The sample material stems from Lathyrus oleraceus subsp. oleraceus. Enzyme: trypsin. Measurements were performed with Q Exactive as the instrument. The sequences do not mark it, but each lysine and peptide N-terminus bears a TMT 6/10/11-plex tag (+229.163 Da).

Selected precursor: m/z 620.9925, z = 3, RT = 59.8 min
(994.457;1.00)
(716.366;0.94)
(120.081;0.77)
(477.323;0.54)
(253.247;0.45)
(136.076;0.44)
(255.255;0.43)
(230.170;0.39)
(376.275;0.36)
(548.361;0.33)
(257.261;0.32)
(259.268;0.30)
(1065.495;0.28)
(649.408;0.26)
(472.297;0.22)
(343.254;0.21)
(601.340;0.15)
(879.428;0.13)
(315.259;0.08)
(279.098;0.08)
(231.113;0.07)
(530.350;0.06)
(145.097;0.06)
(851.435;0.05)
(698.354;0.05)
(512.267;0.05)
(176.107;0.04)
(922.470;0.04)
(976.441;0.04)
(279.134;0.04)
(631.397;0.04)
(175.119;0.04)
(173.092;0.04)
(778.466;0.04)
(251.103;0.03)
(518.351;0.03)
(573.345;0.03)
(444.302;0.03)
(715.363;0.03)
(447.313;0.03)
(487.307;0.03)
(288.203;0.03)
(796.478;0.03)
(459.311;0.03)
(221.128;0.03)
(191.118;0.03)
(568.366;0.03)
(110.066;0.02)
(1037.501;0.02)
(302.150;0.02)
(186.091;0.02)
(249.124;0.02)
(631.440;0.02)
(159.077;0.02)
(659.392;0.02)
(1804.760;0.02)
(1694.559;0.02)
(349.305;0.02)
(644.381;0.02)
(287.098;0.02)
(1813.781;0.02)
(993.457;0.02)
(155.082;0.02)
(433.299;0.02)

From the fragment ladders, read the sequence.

The precursor's neutral mass is 1859.956 Da, given m/z 620.9925 and charge 3+.

With water plus a proton (19.018) as the starting point, the y ladder from the C-terminus reads:
y1 376.275: +357.257 = K(+229.16)
y2 477.323: +101.048 = T
y3 548.361: +71.038 = A
y4 649.408: +101.047 = T
y5 796.478: +147.070 = F
Whole peptide (MH+) minus the last y ion: 1064.48 = residues left unassigned

b series read N-terminus first; origin at a proton (1.007):
b1 343.254: +342.247 = L/I with the terminal +229.16
b2 472.297: +129.043 = E
b3 601.340: +129.043 = E
b4 716.366: +115.026 = D
b5 879.428: +163.062 = Y
b6 994.457: +115.029 = D
b7 1065.495: +71.038 = A

The spectrum is assigned to LEEDYDAFTATK, calculated mass 1859.956 Da. Note that the steps do not separate L from I.

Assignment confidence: 99%
Fragment assignments:
y1 376.275
y2 477.323
y3 548.361
y4 649.408
y5 796.478
b1 343.254
b2 472.297
b3 601.340
b4 716.366
b5 879.428
b6 994.457
b7 1065.495
y2-H2O 459.311
y3-H2O 530.350
y4-H2O 631.397
y5-H2O 778.466
b4-H2O 698.354
b6-H2O 976.441
a1 315.259
a2 444.302
a3 573.345
a5 851.435
a7 1037.501
TA-CO internal 145.097
TA-H2O internal 155.082
TA internal 173.092
FT-CO internal 221.128
FT-H2O internal 231.113
FT internal 249.124
DY-CO internal 251.103
DY internal 279.098
immonium F 120.081
immonium Y 136.076
intact tag 230.170